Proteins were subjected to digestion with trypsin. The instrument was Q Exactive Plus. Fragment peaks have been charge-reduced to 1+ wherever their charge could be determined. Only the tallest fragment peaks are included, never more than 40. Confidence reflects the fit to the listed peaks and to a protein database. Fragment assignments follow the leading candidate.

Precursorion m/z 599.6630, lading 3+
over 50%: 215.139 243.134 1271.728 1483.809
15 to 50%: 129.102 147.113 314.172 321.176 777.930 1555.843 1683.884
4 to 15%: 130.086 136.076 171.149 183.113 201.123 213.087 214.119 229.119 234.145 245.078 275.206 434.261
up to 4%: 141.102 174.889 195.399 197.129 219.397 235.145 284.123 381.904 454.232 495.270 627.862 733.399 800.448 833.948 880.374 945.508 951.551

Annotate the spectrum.
129.102: y_1-H2O
130.086: y_1-NH3
147.113: y_1
183.113: internal IS-H2O
201.123: internal IS
213.087: internal PD
215.139: a_2
234.145: y_2
243.134: b_2
284.123: internal APD
314.172: b_3
321.176: y_3
434.261: y_4
627.862: y_11-NH3++
733.399: y_13-H2O++
777.930: y_14++
1271.728: y_11
1483.809: y_13
1683.884: y_15

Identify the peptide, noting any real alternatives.
IEAPDPDRVKEIISSK (99%)